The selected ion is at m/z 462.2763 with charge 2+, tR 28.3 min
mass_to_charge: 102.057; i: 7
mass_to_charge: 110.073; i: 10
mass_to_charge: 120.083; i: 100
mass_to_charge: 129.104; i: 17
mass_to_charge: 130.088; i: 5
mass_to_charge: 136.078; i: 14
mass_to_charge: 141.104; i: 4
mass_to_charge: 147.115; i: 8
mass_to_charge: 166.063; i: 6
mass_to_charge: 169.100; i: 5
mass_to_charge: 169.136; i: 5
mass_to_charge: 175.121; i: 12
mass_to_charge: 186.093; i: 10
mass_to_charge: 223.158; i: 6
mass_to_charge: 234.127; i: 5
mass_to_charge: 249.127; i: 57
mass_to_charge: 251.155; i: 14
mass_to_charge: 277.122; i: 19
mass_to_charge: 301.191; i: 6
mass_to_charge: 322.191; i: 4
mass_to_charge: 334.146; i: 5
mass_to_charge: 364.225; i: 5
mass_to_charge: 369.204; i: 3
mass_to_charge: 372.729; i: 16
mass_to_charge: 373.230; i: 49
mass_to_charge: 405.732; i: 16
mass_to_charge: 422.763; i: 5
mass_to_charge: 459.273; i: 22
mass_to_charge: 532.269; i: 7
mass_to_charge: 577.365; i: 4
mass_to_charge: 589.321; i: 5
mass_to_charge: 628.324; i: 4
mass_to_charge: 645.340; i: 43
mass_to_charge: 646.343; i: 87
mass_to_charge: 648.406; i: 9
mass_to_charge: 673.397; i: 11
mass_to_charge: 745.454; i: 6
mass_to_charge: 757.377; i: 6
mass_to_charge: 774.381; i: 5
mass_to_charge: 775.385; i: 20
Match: LHAIENVK
Posterior probability: 0.90
Precursor error: +15.6 ppm | Share of listed intensity explained: 15% | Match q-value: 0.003 | From protein: Flagellar protein FlbD (RAK27_05110, A0AAW9K453) | Position in protein: 20-27 | Protein's organism: Carnobacterium maltaromaticum | Measured neutral mass: 922.538 Da
Peaks accounted for:
- y1, 147.115
- y6, 673.397
- y7(2+), 405.732
- b2, 251.155
- b3, 322.191
- y1-H2O, 129.104
- y1-NH3, 130.088
- a2, 223.158
- Imm-E, 102.057
- Imm-H, 110.073
Likely interfering peptide: FEGEGGAVR/2 at m/z 461.23, with y1 175.121, b2 277.122, b3 334.146, y5 459.273, y7 645.340, y8 774.381

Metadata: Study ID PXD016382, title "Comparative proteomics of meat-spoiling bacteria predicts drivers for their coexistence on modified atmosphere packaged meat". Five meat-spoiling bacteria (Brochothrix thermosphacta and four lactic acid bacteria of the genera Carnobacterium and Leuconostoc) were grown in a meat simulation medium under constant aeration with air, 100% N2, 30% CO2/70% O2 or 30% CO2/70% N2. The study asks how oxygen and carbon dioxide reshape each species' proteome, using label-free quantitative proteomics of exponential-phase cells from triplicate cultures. Cleavage enzyme: trypsin. Run on Q Exactive HF-X, fragmented with HCD.